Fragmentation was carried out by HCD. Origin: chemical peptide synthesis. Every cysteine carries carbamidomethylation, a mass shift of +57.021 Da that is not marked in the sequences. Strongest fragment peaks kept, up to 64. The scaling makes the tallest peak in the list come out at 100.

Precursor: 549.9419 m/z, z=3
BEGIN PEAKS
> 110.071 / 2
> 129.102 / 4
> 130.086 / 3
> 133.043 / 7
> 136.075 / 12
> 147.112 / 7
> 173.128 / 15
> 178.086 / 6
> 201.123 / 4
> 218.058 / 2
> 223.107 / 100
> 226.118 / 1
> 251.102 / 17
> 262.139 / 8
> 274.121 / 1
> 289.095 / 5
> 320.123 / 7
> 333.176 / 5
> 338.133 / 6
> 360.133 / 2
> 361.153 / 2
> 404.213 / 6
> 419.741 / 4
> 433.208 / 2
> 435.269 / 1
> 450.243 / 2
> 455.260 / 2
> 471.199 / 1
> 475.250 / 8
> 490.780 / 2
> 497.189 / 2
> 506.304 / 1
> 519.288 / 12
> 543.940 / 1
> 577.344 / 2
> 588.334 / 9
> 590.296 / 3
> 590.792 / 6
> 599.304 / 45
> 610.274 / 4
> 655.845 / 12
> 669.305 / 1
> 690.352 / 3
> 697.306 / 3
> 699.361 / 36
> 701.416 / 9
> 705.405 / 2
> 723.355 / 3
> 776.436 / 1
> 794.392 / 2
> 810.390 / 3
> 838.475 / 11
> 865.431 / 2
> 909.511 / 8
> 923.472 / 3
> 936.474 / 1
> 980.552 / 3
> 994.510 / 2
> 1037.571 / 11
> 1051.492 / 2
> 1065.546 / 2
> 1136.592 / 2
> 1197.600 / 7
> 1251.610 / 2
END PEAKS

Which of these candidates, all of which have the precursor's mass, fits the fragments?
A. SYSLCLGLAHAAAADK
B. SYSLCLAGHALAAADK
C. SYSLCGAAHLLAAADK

Result: C, SYSLCGAAHLLAAADK. Count of matched b and y ions: 13 for A, 14 for B and 21 for C.

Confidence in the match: 0.99
Interpreted peaks: {"147.112": "y1", "262.139": "y2", "333.176": "y3", "404.213": "y4", "475.250": "y5", "588.334": "y6", "701.416": "y7", "838.475": "y8", "419.741": "y8^2", "909.511": "y9", "455.260": "y9^2", "980.552": "y10", "490.780": "y10^2", "1037.571": "y11", "519.288": "y11^2", "1197.600": "y12", "599.304": "y12^2", "655.845": "y13^2", "699.361": "y14^2", "251.102": "b2", "338.133": "b3", "129.102": "y1-H2O", "130.086": "y1-NH3", "590.296": "y12-H2O^2", "590.792": "y12-NH3^2", "690.352": "y14-H2O^2", "320.123": "b3-H2O", "433.208": "b4-H2O", "223.107": "a2", "543.940": "prec-H2O^3", "173.128": "internal SL-CO", "201.123": "internal SL", "218.058": "internal CG", "274.121": "internal LC", "289.095": "internal CGA", "360.133": "internal CGAA", "361.153": "internal SLC", "435.269": "internal AHLL", "110.071": "imm(H)", "133.043": "imm(C(cam))", "136.075": "imm(Y)"}